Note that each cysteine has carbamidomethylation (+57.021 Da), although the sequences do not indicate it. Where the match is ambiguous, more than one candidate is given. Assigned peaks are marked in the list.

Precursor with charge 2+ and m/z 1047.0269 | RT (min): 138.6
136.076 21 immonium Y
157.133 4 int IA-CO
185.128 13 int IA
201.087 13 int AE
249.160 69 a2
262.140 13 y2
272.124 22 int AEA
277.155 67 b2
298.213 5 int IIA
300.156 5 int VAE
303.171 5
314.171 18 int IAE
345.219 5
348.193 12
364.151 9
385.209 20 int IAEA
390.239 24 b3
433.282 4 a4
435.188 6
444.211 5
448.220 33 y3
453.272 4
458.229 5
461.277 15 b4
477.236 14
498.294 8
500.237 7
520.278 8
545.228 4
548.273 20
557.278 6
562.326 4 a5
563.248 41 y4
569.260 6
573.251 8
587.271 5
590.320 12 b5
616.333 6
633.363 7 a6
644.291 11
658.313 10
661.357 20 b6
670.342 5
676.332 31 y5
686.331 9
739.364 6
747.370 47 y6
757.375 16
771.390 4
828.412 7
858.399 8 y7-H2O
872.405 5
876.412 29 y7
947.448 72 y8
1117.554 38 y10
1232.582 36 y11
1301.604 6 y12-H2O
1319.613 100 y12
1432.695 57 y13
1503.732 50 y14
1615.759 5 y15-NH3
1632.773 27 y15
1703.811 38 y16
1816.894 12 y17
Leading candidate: YIIAEALSDAVAEALDWDK, probability 99%
Modifications: none
Error: +1.3 ppm
Bond coverage: 15 of 18
Observed mass: 2092.039 Da
Order taken from the database: Y1-I2, A10-V11, D18-K19

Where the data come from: The sample was obtained from Staphylococcus aureus. The peptides come from proteins digested with trypsin. Which instrument? Orbitrap Fusion Lumos.